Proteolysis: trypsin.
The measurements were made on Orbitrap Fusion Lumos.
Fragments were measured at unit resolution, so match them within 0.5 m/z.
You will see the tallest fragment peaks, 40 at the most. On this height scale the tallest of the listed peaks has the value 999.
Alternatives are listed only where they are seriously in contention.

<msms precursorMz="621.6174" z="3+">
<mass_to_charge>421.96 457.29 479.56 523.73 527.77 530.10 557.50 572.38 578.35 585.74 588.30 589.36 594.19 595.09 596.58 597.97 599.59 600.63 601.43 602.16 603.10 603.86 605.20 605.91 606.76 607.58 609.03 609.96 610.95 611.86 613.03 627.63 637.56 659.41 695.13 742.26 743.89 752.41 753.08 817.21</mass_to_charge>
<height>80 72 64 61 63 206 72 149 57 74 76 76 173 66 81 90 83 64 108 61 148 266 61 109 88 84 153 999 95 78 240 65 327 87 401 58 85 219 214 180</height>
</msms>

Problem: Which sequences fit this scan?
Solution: ETEDDSQTDSKPNQLR
ID confidence: almost certain

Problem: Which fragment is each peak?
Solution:
- 609.96: b_11-H2O(2+)
- 695.13: y_12(2+)
- 637.56: y_11(2+)
- 752.41: y_13(2+)
- 530.10: y_9(2+) or y_4
- 817.21: y_14(2+)
- 594.19: y_10(2+)

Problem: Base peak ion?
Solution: The peak at m/z 609.96 is the ion b_11-H2O(2+), which here means the first 11 residues (ETEDDSQTDSK), charge 2+ after loss of water.

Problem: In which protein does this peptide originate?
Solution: K Homology domain-containing protein (SELMODRAFT_179092, D8SEB0), residues 109 to 124 (shared; other genes: 1).

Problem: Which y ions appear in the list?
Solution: y10, y11, y12, y13 and y14.

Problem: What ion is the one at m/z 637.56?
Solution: The peak at m/z 637.56 comes from y_11(2+), that is, the last 11 residues (SQTDSKPNQLR), charge 2+.